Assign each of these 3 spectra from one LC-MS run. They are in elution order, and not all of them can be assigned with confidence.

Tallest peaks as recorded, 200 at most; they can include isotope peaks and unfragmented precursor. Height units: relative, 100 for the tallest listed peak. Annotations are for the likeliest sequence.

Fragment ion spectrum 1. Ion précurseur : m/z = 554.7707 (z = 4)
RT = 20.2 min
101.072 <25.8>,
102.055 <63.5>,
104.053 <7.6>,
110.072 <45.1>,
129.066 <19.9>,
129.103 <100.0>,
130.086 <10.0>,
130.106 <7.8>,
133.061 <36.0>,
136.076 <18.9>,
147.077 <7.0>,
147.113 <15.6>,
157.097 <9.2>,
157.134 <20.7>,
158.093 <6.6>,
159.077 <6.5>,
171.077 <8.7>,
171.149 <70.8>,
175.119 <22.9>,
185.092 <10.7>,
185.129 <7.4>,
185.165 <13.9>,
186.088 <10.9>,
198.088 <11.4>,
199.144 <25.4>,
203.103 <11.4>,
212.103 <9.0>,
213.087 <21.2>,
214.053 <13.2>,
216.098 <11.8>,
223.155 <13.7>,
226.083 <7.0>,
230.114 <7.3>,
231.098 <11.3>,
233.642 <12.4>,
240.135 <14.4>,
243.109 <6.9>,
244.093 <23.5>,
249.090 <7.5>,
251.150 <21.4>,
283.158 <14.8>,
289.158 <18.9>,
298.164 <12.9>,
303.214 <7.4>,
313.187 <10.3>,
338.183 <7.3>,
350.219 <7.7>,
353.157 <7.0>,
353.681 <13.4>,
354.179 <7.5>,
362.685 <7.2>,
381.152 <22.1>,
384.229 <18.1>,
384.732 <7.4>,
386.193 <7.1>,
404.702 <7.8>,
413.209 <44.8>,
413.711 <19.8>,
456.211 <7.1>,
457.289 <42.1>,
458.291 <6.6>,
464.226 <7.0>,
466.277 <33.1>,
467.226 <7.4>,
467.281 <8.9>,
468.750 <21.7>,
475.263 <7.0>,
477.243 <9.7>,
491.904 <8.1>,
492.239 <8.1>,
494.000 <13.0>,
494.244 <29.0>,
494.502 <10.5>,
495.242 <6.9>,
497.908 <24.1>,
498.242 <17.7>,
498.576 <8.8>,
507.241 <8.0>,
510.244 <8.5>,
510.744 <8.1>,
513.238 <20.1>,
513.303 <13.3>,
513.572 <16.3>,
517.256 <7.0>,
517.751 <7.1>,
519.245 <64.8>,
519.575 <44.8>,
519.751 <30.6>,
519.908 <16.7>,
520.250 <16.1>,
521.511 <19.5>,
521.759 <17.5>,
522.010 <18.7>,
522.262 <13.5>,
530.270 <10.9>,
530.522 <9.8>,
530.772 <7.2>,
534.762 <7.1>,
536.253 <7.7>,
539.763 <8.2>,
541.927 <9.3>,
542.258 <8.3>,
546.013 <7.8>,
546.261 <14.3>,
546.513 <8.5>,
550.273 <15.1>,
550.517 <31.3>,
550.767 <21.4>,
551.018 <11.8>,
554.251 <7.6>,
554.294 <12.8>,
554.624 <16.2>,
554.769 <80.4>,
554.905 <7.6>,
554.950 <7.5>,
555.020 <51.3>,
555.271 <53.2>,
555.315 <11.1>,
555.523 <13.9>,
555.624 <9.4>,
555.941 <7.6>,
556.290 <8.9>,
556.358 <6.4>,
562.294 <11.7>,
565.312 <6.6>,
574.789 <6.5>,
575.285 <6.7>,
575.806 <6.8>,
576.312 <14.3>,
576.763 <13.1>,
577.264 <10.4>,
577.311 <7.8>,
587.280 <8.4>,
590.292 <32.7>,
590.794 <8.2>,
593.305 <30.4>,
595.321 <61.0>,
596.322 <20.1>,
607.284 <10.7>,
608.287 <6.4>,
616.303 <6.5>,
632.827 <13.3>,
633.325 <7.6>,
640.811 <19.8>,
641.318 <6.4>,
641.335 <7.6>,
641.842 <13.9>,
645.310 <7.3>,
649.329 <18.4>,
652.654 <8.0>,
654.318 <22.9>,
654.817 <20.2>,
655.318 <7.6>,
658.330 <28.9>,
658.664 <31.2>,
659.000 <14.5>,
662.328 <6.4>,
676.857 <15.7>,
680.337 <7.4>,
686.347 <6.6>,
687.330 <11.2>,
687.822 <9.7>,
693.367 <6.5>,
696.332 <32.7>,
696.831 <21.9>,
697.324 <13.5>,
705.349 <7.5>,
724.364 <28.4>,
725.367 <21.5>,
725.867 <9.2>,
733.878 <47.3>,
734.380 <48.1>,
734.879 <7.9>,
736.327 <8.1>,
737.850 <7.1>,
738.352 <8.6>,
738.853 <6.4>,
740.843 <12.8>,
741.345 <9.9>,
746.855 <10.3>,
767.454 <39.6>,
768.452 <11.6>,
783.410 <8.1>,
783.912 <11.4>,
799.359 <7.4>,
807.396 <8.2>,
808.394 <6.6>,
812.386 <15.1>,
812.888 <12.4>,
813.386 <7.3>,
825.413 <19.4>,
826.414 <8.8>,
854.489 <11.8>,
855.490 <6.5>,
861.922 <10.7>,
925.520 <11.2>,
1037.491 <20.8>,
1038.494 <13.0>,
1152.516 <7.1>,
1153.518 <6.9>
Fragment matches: 147.113 is y1, 303.214 is y2, 466.277 is y3, 233.642 is y3^2+, 595.321 is y4, 298.164 is y4^2+, 724.364 is y5, 362.685 is y5^2+, 825.413 is y6, 413.209 is y6^2+, 1037.491 is y8, 519.245 is y8^2+, 1152.516 is y9, 576.763 is y9^2+, 640.811 is y10^2+, 812.386 is y13^2+, 541.927 is y13^3+, 861.922 is y14^2+, 658.330 is y16^3+, 494.000 is y16^4+, 244.093 is b2, 381.152 is b3, 593.305 is b5, 680.337 is b6, 404.702 is b7^2+, 590.292 is b10^2+, 696.332 is b12^2+, 746.855 is b13^2+, 129.103 is y1-18, 130.086 is y1-17, 577.311 is y4-18, 289.158 is y4-18^2+, 353.681 is y5-18^2+, 807.396 is y6-18, 510.244 is y8-18^2+, 226.083 is b2-18, 662.328 is b6-18, 687.330 is b12-18^2+, 687.822 is b12-17^2+, 737.850 is b13-18^2+, 216.098 is a2, 353.157 is a3, 565.312 is a5, 550.273 is prec-18^4+, 550.517 is prec-17^4+, 554.769 is prec^4+, 350.219 is HLV internal, 456.211 is KDPD internal, 101.072 is Q immonium, 102.055 is E immonium, 110.072 is H immonium, 136.076 is Y immonium, 130.106 is y1-18 isotope, 354.179 is y5-18^2+ isotope, 413.711 is y6^2+ isotope, 467.281 is y3 isotope, 510.744 is y8-18^2+ isotope, 519.751 is y8^2+ isotope, 520.250 is y8^2+ 2nd isotope, 542.258 is y13^3+ isotope, 550.767 is prec-17^4+ isotope, 551.018 is prec-17^4+ 2nd isotope, 555.020 is prec^4+ isotope, 555.271 is prec^4+ 2nd isotope, 555.523 is prec^4+ 3rd isotope, 577.264 is y9^2+ isotope, 590.794 is b10^2+ isotope, 596.322 is y4 isotope, 641.318 is y10^2+ isotope, 658.664 is y16^3+ isotope, 659.000 is y16^3+ 2nd isotope, 696.831 is b12^2+ isotope, 725.367 is y5 isotope, 738.352 is b13-18^2+ isotope, 738.853 is b13-18^2+ 2nd isotope, 808.394 is y6-18 isotope, 812.888 is y13^2+ isotope, 813.386 is y13^2+ 2nd isotope, 826.414 is y6 isotope, 1038.494 is y8 isotope, 1153.518 is y9 isotope
Call: N[+0.9840]QHLVSQQKDPDTEEYRK
Match probability: 0.80
Alternative assignments: NQ[+0.9840]HLVSQQKDPDTEEYRK (0.20)

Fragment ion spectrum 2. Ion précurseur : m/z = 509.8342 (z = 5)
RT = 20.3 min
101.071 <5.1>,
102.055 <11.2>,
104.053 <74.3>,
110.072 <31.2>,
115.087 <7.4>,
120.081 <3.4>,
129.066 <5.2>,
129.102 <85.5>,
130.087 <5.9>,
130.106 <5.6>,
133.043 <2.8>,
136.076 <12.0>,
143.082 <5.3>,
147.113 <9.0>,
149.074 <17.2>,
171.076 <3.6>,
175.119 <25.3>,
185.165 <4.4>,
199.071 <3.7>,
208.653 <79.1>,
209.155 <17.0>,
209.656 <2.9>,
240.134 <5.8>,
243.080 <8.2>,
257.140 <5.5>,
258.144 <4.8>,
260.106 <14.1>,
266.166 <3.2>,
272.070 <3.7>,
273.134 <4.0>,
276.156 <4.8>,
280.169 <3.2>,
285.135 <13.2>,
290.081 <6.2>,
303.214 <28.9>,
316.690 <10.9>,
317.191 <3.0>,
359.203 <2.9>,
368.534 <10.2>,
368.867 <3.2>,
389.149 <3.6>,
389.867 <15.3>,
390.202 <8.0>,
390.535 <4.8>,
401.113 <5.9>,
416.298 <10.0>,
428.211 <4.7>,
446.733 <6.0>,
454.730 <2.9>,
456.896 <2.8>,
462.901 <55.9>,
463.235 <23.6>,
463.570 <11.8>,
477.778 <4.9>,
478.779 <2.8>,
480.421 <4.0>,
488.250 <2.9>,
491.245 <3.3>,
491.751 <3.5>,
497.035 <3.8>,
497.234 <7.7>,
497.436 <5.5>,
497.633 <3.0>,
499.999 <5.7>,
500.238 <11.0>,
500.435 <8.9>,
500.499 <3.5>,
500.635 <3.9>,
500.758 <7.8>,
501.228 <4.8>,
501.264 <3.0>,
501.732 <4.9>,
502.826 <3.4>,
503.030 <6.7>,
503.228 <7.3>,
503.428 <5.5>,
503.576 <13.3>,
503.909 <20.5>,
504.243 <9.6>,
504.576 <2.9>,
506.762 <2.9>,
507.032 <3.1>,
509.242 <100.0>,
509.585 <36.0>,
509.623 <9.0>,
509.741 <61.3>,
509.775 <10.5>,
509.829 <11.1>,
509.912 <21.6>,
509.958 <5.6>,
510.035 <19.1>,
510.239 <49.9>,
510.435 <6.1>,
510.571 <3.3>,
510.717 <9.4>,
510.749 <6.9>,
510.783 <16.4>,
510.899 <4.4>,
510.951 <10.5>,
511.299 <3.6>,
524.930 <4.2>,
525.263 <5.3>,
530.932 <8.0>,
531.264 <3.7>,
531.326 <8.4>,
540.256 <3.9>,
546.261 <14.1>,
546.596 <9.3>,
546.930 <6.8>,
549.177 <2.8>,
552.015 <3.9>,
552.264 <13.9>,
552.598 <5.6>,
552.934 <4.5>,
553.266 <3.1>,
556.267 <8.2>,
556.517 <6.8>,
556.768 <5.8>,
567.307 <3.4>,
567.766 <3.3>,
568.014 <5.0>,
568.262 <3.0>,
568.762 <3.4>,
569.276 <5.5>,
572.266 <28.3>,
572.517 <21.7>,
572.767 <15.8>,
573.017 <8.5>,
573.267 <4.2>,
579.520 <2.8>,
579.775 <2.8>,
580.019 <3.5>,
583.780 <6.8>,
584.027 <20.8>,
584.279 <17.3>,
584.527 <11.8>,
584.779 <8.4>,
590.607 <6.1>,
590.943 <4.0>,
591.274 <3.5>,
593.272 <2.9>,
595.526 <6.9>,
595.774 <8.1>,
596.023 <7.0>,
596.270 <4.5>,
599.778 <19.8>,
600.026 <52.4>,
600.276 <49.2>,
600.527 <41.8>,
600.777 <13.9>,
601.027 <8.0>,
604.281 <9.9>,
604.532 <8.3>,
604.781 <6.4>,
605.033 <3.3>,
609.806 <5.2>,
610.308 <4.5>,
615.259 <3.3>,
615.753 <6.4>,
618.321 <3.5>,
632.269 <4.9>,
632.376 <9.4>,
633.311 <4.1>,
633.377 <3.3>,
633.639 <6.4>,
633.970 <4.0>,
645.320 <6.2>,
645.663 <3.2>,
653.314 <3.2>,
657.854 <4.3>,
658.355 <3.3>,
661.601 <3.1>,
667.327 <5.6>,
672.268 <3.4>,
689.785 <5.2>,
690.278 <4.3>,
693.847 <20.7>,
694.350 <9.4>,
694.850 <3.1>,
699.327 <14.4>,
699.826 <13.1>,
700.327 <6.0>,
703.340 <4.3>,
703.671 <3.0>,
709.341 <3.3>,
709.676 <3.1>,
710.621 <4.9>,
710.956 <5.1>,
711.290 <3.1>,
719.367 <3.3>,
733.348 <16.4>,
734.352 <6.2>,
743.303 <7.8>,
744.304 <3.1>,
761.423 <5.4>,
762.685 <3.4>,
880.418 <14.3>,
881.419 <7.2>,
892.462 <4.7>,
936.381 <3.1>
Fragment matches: 175.119 is y1, 303.214 is y2, 416.298 is y3, 208.653 is y3^2+, 531.326 is y4, 266.166 is y4^2+, 632.376 is y5, 316.690 is y5^2+, 761.423 is y6, 892.462 is y7, 446.733 is y7^2+, 389.867 is y9^3+, 428.211 is y10^3+, 699.327 is y11^2+, 552.264 is y13^3+, 590.607 is y14^3+, 633.311 is y15^3+, 709.341 is y17^3+, 762.685 is y18^3+, 260.106 is b2, 549.177 is b4, 632.269 is b10^2+, 689.785 is b11^2+, 710.621 is b17^3+, 667.327 is y11-64^2+, 243.080 is b2-17, 497.035 is prec-64^5+, 389.149 is C[+57.0215]EV internal, 501.264 is KDEK internal, 101.071 is Q immonium, 102.055 is E immonium, 104.053 is M immonium, 133.043 is C(cam) immonium, 209.155 is y3^2+ isotope, 209.656 is y3^2+ 2nd isotope, 317.191 is y5^2+ isotope, 390.202 is y9^3+ isotope, 390.535 is y9^3+ 2nd isotope, 497.234 is prec-64^5+ isotope, 497.436 is prec-64^5+ 2nd isotope, 497.633 is prec-64^5+ 3rd isotope, 552.598 is y13^3+ isotope, 552.934 is y13^3+ 2nd isotope, 553.266 is y13^3+ 3rd isotope, 590.943 is y14^3+ isotope, 591.274 is y14^3+ 2nd isotope, 633.377 is y5 isotope, 699.826 is y11^2+ isotope, 700.327 is y11^2+ 2nd isotope, 709.676 is y17^3+ isotope, 710.956 is b17^3+ isotope, 711.290 is b17^3+ 2nd isotope
Call: MQC[+57.0215]EVKDEKDDM[+15.9949]KMETDIKR
Match probability: 0.95
PTMs: carbamidomethylation on C3 and oxidation on M12
Molecular formula: C101H173N29O39S4
Intensity explained: 25%
Residues whose order the peaks leave open: M1-Q2, E8-K9, M12-K13

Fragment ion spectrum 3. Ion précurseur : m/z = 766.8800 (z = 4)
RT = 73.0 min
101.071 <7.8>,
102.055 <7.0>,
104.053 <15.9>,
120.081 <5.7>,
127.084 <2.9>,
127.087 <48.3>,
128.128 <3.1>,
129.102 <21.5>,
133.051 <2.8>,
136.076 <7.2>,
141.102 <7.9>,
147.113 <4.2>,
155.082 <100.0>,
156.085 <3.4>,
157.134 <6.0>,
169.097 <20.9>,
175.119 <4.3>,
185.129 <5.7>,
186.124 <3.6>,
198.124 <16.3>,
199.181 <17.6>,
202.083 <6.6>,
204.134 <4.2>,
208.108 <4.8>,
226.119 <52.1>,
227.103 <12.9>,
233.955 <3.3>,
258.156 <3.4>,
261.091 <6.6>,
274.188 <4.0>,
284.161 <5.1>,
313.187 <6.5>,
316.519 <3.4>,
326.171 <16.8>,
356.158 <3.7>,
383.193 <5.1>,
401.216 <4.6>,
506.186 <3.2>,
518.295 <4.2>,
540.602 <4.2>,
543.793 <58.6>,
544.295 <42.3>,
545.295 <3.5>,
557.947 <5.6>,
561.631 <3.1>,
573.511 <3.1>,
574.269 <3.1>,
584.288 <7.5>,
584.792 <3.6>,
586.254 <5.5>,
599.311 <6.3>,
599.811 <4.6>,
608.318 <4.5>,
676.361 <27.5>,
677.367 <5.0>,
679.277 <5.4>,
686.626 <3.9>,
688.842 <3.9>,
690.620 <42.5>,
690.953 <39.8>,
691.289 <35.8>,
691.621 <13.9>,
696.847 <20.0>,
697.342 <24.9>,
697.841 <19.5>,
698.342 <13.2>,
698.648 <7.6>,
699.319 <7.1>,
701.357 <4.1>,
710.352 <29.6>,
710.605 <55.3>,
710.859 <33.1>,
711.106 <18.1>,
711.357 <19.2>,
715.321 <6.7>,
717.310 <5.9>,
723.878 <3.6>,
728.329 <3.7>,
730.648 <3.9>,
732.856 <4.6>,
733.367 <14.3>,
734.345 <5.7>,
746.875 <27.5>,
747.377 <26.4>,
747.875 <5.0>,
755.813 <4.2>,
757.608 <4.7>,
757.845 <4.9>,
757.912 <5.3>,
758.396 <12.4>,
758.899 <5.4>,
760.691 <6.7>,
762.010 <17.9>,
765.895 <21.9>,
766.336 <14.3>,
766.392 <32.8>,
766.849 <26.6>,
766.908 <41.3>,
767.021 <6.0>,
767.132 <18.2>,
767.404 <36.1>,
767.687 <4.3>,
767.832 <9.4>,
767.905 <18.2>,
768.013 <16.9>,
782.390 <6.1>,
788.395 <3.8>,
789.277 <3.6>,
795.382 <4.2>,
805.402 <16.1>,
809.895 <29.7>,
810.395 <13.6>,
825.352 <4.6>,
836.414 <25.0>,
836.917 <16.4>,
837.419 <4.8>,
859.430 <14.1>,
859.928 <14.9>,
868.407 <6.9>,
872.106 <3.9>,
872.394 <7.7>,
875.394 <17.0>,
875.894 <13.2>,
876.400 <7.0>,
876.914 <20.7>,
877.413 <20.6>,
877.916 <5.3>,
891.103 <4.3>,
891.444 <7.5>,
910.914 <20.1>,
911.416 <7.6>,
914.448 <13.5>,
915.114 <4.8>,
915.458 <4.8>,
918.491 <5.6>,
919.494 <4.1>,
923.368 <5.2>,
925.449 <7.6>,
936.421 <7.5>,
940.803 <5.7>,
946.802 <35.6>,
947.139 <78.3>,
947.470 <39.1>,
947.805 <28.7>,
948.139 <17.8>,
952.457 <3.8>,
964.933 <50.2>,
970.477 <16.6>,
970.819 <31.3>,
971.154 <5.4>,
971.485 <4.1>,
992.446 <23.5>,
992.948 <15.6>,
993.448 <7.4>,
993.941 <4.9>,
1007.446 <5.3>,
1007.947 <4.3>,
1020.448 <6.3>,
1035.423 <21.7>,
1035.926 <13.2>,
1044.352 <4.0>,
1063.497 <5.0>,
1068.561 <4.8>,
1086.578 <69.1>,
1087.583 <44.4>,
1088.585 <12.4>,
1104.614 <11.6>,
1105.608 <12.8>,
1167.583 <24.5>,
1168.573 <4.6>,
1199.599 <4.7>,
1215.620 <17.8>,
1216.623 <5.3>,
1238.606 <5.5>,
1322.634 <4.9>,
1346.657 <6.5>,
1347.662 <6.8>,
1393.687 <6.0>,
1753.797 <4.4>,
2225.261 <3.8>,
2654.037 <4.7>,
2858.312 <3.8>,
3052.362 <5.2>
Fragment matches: 147.113 is y1, 204.134 is y2, 518.295 is y5, 676.361 is y7, 805.402 is y8, 918.491 is y9, 1086.578 is y11, 543.793 is y11^2+, 1215.620 is y12, 608.318 is y12^2+, 1346.657 is y13, 836.414 is y16^2+, 557.947 is y16^3+, 914.448 is y27^3+, 946.802 is y28^3+, 710.352 is y28^4+, 970.477 is y29^3+, 155.082 is b2, 226.119 is b3, 696.847 is b15^2+, 809.895 is b17^2+, 859.430 is b18^2+, 129.102 is y1-18, 186.124 is y2-18, 1068.561 is y11-18, 599.311 is y12-18^2+, 208.108 is b3-18, 127.087 is a2, 198.124 is a3, 141.102 is PA-28 internal, 157.134 is AL-28 internal, 169.097 is PA internal, 185.129 is AL internal, 227.103 is EP internal, 261.091 is ME internal, 326.171 is PEV internal, 586.254 is PEVME internal, 101.071 is Q immonium, 102.055 is E immonium, 104.053 is M immonium, 156.085 is b2 isotope, 544.295 is y11^2+ isotope, 599.811 is y12-18^2+ isotope, 677.367 is y7 isotope, 697.342 is b15^2+ isotope, 697.841 is b15^2+ 2nd isotope, 698.342 is b15^2+ 3rd isotope, 710.605 is y28^4+ isotope, 710.859 is y28^4+ 2nd isotope, 711.106 is y28^4+ 3rd isotope, 810.395 is b17^2+ isotope, 836.917 is y16^2+ isotope, 837.419 is y16^2+ 2nd isotope, 859.928 is b18^2+ isotope, 919.494 is y9 isotope, 947.139 is y28^3+ isotope, 947.470 is y28^3+ 2nd isotope, 947.805 is y28^3+ 3rd isotope, 970.819 is y29^3+ isotope, 971.154 is y29^3+ 2nd isotope, 971.485 is y29^3+ 3rd isotope, 1087.583 is y11 isotope, 1088.585 is y11 2nd isotope, 1216.623 is y12 isotope, 1347.662 is y13 isotope
Call: GPAPAGEQLRGATGEPEVMEPALEGTGKEGK via the M+1 peak
Match probability: 0.90
PTMs: none
Molecular formula: C129H211N37O47S
Intensity explained: 52%
Residues whose order the peaks leave open: G1-P2, A5-E15, P16-E17, P21-A22, G25-T26, G27-E29

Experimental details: Source species: Homo sapiens. Sample details: strain: K562; material: nuclear fraction; extract: total protein; method: nanoLC-MS/MS Q Exactive Plus, data-dependent. For digestion, trypsin was used. The fragments were produced by HCD.